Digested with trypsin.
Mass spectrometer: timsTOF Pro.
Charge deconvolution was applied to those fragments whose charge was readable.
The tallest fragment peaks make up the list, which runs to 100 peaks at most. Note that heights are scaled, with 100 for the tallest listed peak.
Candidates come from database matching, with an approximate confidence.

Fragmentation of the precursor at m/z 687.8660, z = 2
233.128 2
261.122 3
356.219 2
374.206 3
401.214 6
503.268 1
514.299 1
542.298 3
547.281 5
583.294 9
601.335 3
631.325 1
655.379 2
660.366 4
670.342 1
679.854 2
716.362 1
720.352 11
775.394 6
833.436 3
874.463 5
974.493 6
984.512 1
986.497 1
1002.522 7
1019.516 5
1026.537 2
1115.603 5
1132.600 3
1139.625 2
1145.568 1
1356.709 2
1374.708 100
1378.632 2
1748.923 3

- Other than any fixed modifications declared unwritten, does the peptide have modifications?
  No, none.

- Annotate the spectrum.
  583.294 = y5, 720.352 = y6, 833.436 = y7, 1019.516 = y8, 1132.600 = y9, 631.325 = y10^2, 356.219 = b3, 542.298 = b4, 655.379 = b5, 514.299 = a4

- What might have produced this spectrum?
  LEIWIHPSHSR
How sure: secure, 99%

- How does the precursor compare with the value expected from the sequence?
  Computed m/z 687.8675, giving -2.2 ppm error.